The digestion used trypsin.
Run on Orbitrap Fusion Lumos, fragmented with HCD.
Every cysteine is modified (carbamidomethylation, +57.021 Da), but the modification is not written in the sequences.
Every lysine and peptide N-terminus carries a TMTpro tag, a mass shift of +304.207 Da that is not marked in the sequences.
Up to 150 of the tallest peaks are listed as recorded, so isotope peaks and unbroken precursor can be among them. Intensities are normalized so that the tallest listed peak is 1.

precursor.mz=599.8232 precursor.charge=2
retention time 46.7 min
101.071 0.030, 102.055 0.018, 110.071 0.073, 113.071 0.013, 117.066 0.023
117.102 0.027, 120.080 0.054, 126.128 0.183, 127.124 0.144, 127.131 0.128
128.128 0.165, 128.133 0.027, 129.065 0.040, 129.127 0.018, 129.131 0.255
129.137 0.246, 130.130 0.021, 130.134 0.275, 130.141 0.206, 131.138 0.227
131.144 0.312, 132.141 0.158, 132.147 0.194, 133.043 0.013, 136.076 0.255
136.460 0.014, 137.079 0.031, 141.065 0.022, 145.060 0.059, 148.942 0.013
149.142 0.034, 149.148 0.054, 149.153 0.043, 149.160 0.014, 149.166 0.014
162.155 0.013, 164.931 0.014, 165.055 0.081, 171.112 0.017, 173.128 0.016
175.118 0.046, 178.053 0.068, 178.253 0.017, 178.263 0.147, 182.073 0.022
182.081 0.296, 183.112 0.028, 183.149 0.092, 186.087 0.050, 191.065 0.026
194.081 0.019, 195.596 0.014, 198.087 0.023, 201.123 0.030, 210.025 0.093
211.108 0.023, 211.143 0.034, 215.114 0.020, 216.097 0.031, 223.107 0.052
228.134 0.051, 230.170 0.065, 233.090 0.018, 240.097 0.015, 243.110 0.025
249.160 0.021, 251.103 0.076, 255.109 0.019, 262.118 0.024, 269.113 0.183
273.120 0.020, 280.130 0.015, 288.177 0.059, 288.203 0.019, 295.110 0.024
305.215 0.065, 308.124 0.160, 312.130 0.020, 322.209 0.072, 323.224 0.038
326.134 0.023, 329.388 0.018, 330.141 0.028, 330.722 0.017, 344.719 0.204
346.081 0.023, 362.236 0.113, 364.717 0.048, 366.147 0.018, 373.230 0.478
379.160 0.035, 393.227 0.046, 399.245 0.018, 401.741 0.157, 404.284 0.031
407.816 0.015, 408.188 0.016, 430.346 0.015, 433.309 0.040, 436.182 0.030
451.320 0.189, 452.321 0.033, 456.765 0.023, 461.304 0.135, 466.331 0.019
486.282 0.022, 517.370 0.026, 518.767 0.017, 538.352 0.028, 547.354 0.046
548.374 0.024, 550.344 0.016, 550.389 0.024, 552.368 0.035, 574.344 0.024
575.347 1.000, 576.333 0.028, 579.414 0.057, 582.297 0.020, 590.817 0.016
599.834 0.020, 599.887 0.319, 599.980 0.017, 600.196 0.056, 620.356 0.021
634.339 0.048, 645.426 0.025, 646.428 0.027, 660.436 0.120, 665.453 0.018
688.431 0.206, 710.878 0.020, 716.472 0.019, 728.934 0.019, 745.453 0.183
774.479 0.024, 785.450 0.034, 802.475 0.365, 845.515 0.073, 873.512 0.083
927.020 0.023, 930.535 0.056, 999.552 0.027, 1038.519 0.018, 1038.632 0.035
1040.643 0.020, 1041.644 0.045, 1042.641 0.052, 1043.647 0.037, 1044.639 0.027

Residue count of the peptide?
The peptide has 10 residues.

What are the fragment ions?
int(GA-CO) 101.071 | int(GS-CO) 117.066 | reporter 126.128 | reporter 127.124 | reporter 127.131 | reporter 128.128 | reporter 128.133 | int(GA) 129.065 | reporter 129.127 | reporter 129.131 | reporter 129.137 | reporter 130.130 | reporter 130.134 | reporter 130.141 | reporter 131.138 | reporter 131.144 | reporter 132.141 | reporter 132.147 | Y immonium 136.076 | Y immonium M+1 137.079 | int(GS) 145.060 | int(IG) 171.112 | y1 182.081 | int(GGA) 186.087 | int(AGS-H2O) 198.087 | int(AGS) 216.097 | int(NI) 228.134 | int(GGAG) 243.110 | y2-H2O 251.103 | y2 269.113 | int(GAGS) 273.120 | cleaved tag 305.215 | y3-H2O 308.124 | y3 326.134 | b1 362.236 | y4-H2O 379.160 | a2 433.309 | y5-H2O 436.182 | b2 461.304 | a3 547.354 | b3 575.347 | precursor-H2O²⁺ 590.817 | a4 660.436 | b4 688.431 | b5 745.453 | a6 774.479 | b6-NH3 785.450 | b6 802.475 | a7 845.515 | b7 873.512 | b8 930.535 | b9-H2O 999.552

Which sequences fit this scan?
GVNIGGAGSY
Assignment confidence: confident

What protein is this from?
Cysteine-rich protein 2 (Crip2, Q9DCT8), residues 66 to 75.

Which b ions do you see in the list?
b1, b2, b3, b4, b5, b6, b7 and b8.

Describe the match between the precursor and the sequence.
The theoretical m/z is 599.8230, which gives an error of +0.3 ppm.